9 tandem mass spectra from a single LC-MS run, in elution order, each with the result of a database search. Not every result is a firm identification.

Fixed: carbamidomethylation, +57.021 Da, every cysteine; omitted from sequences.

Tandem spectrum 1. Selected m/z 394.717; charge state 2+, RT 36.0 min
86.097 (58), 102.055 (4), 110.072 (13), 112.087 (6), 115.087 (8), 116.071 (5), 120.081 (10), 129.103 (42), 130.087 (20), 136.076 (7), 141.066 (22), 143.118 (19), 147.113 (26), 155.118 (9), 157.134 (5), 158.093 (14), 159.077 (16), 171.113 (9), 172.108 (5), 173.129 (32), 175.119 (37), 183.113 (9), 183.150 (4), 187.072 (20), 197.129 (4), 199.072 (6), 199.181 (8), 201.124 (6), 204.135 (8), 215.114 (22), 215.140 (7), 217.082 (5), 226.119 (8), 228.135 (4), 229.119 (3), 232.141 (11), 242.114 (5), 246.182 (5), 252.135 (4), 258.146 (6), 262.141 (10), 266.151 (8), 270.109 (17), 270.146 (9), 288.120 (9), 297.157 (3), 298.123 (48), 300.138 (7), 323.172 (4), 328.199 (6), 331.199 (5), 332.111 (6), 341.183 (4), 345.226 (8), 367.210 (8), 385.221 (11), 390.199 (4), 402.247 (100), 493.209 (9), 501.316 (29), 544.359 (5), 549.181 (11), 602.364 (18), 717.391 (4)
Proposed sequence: ADTVGLGR
Estimated probability: 99%
Other possibilities: none found
Fragment ions: y1 +R = 175.119 | y2 +G = 232.141 | y3 +L = 345.226 | y4 +G = 402.247 | y5 +V = 501.316 | y6 +T = 602.364 | y7 +D = 717.391 | b2 +AD = 187.072 | b3 +T = 288.120 | y1-17 = 158.093 | y2-17 = 215.114 | y3-17 = 328.199 | y4-17 = 385.221 | b3-18 = 270.109 | a2 = 159.077 | int GL-28 = 143.118 | int GL = 171.113 | int TV-28 = 173.129 | int TV-18 = 183.113 | int DT-18 = 199.072 | int TV = 201.124 | int DT = 217.082 | int GLG = 228.135 | int TVG = 258.146 | imm L/I = 86.097 | imm R-17 = 112.087

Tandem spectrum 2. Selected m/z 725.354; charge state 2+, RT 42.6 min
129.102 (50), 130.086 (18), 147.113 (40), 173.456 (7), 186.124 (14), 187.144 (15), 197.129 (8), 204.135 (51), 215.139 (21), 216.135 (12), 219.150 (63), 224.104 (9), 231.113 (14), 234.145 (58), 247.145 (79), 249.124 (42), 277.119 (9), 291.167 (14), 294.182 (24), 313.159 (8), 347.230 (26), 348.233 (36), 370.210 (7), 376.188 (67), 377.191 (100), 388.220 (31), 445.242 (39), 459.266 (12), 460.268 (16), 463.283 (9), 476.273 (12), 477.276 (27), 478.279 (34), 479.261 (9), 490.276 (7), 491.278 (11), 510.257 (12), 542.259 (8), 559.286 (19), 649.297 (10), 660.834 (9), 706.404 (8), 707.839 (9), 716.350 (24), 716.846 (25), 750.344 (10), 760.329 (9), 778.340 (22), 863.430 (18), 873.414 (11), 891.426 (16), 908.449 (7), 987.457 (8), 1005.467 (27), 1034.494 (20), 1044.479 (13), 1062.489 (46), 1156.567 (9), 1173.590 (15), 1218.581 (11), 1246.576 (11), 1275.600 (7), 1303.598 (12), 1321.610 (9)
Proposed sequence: EFTDREINGPSGK
Estimated probability: 99%
Other possibilities: none found
Fragment ions: y1 +K = 147.113 | y2 +G = 204.135 | y3 +S = 291.167 | y4 +P = 388.220 | y5 +G = 445.242 | y6 +N = 559.286 | y9(2+) +REI = 479.261 | y11 +TD = 1173.590 | y12(2+) +F = 660.834 | b2 +EF = 277.119 | b5 +TDR = 649.297 | b6 +E = 778.340 | b7 +I = 891.426 | b8 +N = 1005.467 | b9 +G = 1062.489 | b11 +PS = 1246.576 | b12 +G = 1303.598 | y1-18 = 129.102 | y1-17 = 130.086 | y2-18 = 186.124 | y4-18 = 370.210 | y6-17 = 542.259 | y11-17 = 1156.567 | b6-18 = 760.329 | b7-18 = 873.414 | b8-18 = 987.457 | b9-18 = 1044.479 | a2 = 249.124 | a6 = 750.344 | a7 = 863.430 | a9 = 1034.494 | a11 = 1218.581 | a12 = 1275.600 | prec-18(2+) = 716.350 | prec-17(2+) = 716.846

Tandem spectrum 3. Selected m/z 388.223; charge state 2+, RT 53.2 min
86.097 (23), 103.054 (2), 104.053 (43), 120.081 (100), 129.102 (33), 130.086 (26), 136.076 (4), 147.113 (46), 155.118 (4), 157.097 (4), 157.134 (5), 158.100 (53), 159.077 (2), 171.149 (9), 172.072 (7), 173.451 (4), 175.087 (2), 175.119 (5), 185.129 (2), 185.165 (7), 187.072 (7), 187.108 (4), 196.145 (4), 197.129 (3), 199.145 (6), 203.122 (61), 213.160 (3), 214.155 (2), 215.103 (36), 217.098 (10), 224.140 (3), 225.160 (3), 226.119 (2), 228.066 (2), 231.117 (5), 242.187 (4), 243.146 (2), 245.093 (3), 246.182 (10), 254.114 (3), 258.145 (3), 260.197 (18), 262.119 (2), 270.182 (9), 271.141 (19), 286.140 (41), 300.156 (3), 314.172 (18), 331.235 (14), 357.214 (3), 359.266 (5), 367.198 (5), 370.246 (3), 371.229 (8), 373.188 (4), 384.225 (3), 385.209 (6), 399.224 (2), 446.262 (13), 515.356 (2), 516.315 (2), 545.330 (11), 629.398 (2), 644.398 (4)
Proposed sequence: MVVDALK
Estimated probability: 99%
Other possibilities: none found
Fragment ions: y1 +K = 147.113 | y2 +L = 260.197 | y3 +A = 331.235 | y4 +D = 446.262 | y5 +V = 545.330 | y6 +V = 644.398 | b2 +MV = 231.117 | y1-18 = 129.102 | y1-17 = 130.086 | y2-18 = 242.187 | a2 = 203.122 | int VDA = 286.140 | int DAL = 300.156 | int VVD = 314.172 | int VVDA = 385.209 | int VDAL = 399.224 | imm L/I = 86.097 | imm M = 104.053

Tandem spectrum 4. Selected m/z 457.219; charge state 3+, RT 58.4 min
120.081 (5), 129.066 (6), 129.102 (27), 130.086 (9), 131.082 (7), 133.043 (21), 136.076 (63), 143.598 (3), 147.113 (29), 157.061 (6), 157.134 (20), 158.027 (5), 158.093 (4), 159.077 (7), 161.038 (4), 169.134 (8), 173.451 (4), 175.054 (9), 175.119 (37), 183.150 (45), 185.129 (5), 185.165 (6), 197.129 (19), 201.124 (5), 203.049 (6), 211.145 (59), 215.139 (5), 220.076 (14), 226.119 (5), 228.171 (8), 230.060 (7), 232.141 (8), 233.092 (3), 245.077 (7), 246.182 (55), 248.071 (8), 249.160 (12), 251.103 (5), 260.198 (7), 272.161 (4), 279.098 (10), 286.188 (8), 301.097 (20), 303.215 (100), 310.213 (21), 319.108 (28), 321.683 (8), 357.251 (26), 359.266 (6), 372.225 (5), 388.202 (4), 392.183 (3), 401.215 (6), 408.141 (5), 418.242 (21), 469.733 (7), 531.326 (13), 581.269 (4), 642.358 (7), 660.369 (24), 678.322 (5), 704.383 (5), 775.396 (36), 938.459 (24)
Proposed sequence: CSALYDEIDKR
Estimated probability: 99%
Other possibilities: none found
Fragment ions: y1 +R = 175.119 | y2 +K = 303.215 | y3 +D = 418.242 | y4 +I = 531.326 | y5 +E = 660.369 | y6 +D = 775.396 | y6(2+) = 388.202 | y7 +Y = 938.459 | y7(2+) = 469.733 | b2 +CS = 248.071 | b3 +A = 319.108 | y1-17 = 158.093 | y2-17 = 286.188 | y2-17(2+) = 143.598 | y3-17 = 401.215 | y5-18 = 642.358 | y5-18(2+) = 321.683 | b2-18 = 230.060 | b3-18 = 301.097 | a1 = 133.043 | a2 = 220.076 | int SA-28 = 131.082 | int AL-28 = 157.134 | int SA = 159.077 | int AL = 185.129 | int DE = 245.077 | int YD-28 = 251.103 | int SAL = 272.161 | int YD = 279.098 | int LYD = 392.183 | int YDE = 408.141 | imm Y = 136.076

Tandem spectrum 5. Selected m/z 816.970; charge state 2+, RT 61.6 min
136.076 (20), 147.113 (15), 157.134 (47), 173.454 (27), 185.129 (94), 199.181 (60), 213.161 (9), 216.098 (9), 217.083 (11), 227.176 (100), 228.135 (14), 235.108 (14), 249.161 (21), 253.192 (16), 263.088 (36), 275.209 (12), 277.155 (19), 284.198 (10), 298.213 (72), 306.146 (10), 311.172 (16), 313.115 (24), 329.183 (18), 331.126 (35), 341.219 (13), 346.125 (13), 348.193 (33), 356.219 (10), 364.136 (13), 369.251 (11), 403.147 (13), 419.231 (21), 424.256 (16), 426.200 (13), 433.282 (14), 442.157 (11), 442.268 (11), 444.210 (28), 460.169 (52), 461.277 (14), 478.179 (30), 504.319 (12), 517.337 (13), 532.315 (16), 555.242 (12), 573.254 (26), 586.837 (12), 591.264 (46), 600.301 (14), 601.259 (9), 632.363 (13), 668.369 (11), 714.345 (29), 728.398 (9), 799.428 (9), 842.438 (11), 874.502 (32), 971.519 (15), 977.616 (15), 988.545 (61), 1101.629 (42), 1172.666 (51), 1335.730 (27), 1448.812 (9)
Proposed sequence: ALLYAINGGKDELKK
Estimated probability: 50%
Other possibilities: ALLYAINGGKDEIKK (50%)
Mass alone cannot separate the I and L versions.
Fragment ions, assuming the first: y1 +K = 147.113 | y2 +K = 275.209 | y4 +EL = 517.337 | y5 +D = 632.363 | y8 +GGK = 874.502 | y9 +N = 988.545 | y10 +I = 1101.629 | y11 +A = 1172.666 | y11(2+) = 586.837 | y12 +Y = 1335.730 | y12(2+) = 668.369 | y13 +L = 1448.812 | b2 +AL = 185.129 | b3 +L = 298.213 | b4 +Y = 461.277 | b5 +A = 532.315 | y9-17 = 971.519 | a2 = 157.134 | a4 = 433.282 | a5 = 504.319 | int LYA = 348.193 | imm Y = 136.076

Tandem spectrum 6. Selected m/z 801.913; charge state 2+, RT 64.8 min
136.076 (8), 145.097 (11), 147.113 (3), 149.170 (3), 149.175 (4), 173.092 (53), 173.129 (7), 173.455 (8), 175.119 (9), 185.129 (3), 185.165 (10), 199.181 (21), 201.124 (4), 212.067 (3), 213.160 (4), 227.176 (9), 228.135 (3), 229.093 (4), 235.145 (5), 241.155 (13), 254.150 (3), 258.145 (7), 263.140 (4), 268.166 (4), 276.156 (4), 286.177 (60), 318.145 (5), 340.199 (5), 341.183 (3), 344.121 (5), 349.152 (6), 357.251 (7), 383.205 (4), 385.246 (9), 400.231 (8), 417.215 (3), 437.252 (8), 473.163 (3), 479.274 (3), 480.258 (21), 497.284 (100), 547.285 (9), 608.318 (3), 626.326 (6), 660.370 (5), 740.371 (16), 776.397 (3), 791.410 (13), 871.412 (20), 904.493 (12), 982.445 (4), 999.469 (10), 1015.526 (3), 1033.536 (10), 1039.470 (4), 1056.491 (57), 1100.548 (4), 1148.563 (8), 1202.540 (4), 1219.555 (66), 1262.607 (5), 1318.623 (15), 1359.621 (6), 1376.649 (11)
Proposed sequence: LLNNDELMIRDEK
Estimated probability: 99%
Other possibilities: none found
Fragment ions: y1 +K = 147.113 | y2 +E = 276.156 | y4 +RD = 547.285 | y5 +I = 660.370 | y6 +M = 791.410 | y7 +L = 904.493 | y8 +E = 1033.536 | y9 +D = 1148.563 | y10 +N = 1262.607 | y11 +N = 1376.649 | b2 +LL = 227.176 | y2-18 = 258.145 | y8-18 = 1015.526 | y11-17 = 1359.621 | b4-18 = 437.252 | a2 = 199.181
Likely co-fragmented peptide: TALVYGQMNEPPGAR, charge 2, m/z 802.40; its peaks: b2 = 173.092 | y1 = 175.119 | b3 = 286.177 | b4 = 385.246 | y4 = 400.231 | y5 = 497.284 | y6 = 626.326 | y7 = 740.371 | y8 = 871.412 | y9 = 999.469 | y10 = 1056.491 | y11 = 1219.555 | y12 = 1318.623

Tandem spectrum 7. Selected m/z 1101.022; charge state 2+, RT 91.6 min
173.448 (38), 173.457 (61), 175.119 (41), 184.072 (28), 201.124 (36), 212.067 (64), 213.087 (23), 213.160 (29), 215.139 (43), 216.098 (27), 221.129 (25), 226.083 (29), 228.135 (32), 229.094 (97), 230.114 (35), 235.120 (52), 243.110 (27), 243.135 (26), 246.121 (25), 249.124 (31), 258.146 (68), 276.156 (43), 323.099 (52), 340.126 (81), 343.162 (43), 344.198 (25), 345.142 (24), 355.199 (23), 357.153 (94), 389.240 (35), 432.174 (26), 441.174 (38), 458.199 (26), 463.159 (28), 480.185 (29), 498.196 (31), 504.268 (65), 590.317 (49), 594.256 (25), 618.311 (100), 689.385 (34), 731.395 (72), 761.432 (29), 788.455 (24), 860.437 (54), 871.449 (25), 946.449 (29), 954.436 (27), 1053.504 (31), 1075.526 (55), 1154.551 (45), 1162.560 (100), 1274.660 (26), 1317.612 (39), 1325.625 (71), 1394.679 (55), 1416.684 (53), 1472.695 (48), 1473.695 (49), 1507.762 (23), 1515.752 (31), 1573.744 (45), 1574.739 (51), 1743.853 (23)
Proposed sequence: NNQTGLTFYSSQELNDLEK
Estimated probability: 99%
Other possibilities: none found
Fragment ions: y2 +EK = 276.156 | y3 +L = 389.240 | y4 +D = 504.268 | y5 +N = 618.311 | y6 +L = 731.395 | y7 +E = 860.437 | y9 +SQ = 1075.526 | y10 +S = 1162.560 | y11 +Y = 1325.625 | y12 +F = 1472.695 | y13 +T = 1573.744 | y15 +GL = 1743.853 | b2 +NN = 229.094 | b3 +Q = 357.153 | b4 +T = 458.199 | y2-18 = 258.146 | b2-17 = 212.067 | b3-17 = 340.126 | b4-17 = 441.174 | b5-17 = 498.196 | int LT = 215.139 | int SQ = 216.098 | int TF-28 = 221.129 | int LN = 228.135 | int QT = 230.114 | int NQ = 243.110 | int EL = 243.135 | int TF = 249.124 | int LND = 343.162 | int SQE = 345.142 | int SSQE = 432.174 | y12+i = 1473.695 | y13+i = 1574.739

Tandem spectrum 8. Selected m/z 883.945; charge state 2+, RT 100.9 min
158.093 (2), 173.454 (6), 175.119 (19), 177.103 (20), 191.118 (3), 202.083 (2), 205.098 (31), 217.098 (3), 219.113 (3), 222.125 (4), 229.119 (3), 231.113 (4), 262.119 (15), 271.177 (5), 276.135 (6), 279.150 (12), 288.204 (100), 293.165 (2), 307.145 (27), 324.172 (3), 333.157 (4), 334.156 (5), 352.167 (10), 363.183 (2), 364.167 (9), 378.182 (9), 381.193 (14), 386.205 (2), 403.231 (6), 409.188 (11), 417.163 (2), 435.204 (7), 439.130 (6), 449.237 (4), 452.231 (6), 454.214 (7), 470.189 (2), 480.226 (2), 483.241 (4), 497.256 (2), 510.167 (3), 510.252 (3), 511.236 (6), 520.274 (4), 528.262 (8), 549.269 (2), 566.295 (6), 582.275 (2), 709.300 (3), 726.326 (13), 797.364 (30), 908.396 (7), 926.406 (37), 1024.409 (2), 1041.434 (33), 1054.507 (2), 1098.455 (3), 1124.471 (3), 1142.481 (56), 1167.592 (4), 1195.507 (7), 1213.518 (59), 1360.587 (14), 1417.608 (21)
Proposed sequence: IDNSGILEEYLASNTK
Estimated probability: 90%
Other possibilities: none found
Fragment ions: y4 = 449.237 | y5 +A = 520.274 | y9 = 1054.507 | y10 +L = 1167.592 | b2 +ID = 229.119 | b5-17 = 470.189
Likely co-fragmented peptide: FGFGFATDEACYDIR, charge 2, m/z 884.89; its peaks: y1 = 175.119 | b2 = 205.098 | y2 = 288.204 | b3 = 352.167 | y3 = 403.231 | b4 = 409.188 | y4 = 566.295 | y5 = 726.326 | y6 = 797.364 | y7 = 926.406 | y8 = 1041.434 | y9 = 1142.481 | y10 = 1213.518 | y11 = 1360.587 | y12 = 1417.608

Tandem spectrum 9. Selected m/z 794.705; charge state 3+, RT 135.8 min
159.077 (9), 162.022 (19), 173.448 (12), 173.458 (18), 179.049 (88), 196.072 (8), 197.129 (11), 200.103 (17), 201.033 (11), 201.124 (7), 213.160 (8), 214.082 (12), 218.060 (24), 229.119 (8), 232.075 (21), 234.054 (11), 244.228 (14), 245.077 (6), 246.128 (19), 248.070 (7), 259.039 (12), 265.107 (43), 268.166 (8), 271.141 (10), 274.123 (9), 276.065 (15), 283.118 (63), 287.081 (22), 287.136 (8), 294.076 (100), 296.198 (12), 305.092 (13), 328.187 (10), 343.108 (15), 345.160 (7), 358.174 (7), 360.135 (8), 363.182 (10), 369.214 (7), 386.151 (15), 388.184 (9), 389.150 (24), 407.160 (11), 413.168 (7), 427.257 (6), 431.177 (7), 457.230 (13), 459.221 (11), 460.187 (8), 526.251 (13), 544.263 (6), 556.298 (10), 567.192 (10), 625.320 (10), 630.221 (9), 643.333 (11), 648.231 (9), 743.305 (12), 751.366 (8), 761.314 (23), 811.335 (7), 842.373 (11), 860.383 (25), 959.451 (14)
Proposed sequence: GCSVEDIVVLTAITSAQACIDC
Estimated probability: 90%
Other possibilities: none found
Fragment ions: y1 +C = 179.049 | y2 +D = 294.076 | y3 +I = 407.160 | y4 +C = 567.192 | b2 +GC = 218.060 | b3 +S = 305.092 | b6 +VED = 648.231 | b7 +I = 761.314 | b8 +V = 860.383 | b9 +V = 959.451 | y2-18 = 276.065 | y3-18 = 389.150 | b3-18 = 287.081 | b4-18 = 386.151 | b6-18 = 630.221 | b7-18 = 743.305 | b8-18 = 842.373 | int SA = 159.077 | int AQ = 200.103 | int VE-28 = 201.124 | int IV = 213.160 | int VE = 229.119 | int AC = 232.075 | int ED = 245.077 | int CI-28 = 246.128 | int CS = 248.070 | int AQA = 271.141 | int CI = 274.123 | int SAQ = 287.136 | int DIV = 328.187 | int ACI = 345.160 | int SAQA = 358.174 | int QAC = 360.135 | int TSAQ = 388.184 | int DIVV = 427.257 | int SVED = 431.177 | int VEDI = 457.230 | int ACID = 460.187

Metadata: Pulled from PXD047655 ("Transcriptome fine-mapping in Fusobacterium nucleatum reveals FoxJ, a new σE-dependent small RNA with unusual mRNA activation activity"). Species sampled: Fusobacterium nucleatum subsp. nucleatum ATCC 23726. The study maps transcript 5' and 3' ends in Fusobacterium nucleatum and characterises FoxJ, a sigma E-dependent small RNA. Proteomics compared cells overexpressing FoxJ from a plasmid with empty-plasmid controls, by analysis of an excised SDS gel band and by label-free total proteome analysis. Recorded for this sample: strain: ATCC 23726; material: cells; genome: NZ_CP028109.1. The digest was prepared with trypsin. Spectra were recorded on Orbitrap Fusion using HCD fragmentation.